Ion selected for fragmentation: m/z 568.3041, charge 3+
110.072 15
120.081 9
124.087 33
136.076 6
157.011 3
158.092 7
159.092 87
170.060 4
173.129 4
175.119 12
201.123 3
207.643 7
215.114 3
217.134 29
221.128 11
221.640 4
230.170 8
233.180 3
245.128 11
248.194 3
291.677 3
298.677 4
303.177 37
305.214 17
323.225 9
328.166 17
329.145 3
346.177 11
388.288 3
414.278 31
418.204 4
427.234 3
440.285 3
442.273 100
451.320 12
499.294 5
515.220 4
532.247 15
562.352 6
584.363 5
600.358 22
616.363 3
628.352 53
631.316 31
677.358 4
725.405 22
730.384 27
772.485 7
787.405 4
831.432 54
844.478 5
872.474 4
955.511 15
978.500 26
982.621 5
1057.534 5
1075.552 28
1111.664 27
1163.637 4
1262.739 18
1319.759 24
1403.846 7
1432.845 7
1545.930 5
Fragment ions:
175.12	y1 +R
303.18	y3 +AG
418.20	y4 +D
532.25	y5 +N
631.32	y6 +V
730.38	y7 +V
831.43	y8 +T
978.50	y9 +F
1075.55	y10 +P
442.27	b1 +[+304.2071]-H
221.64	b1^2
628.35	b2 +W
725.41	b3 +P
872.47	b4 +F
158.09	y1-17
215.11	y2-17
515.22	y5-17
1057.53	y10-18
955.51	b5-18
414.28	a1
600.36	a2
844.48	a4
173.13	internal TV-28
201.12	internal TV
217.13	internal PF-28
245.13	internal PF
328.17	internal PFT-18
329.15	internal VND
346.18	internal PFT
110.07	immonium H
120.08	immonium F
159.09	immonium W
305.21	tag ion
Putative IDs:
#1 [+304.2071]-HWPFTVVNDAGR, 0.99
PTMs: a TMTpro tag on the N-terminus; Matched intensity: 74%; Backbone bonds with an ion: 10 of 11; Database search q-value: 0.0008; Protein match: Heat shock cognate 71 kDa protein (LOC103051671, A0A9F2WDN5); Organism: Python bivittatus; Stretches of unproven order: A10-G11

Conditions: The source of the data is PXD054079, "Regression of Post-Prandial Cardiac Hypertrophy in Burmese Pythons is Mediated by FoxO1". The sample under study is from Python bivittatus. Ventricle lysed in SDS buffer, reduced/alkylated, SP3 digestion with Lys-C/trypsin, TMTpro 16-plex labelling, high-pH reversed-phase fractionation into 12 fractions, nano C18 LC on Q Exactive HF-X, HCD MS2 data-dependent top-15. Sample conditions: material: heart ventricle tissue; mixed: pooled feeding timepoints (TMT multiplex). Peptides were generated by digestion with trypsin. The spectra were recorded on Q Exactive HF-X. The peak lists were processed by MaxQuant, which moves fragments of known charge to their 1+ m/z.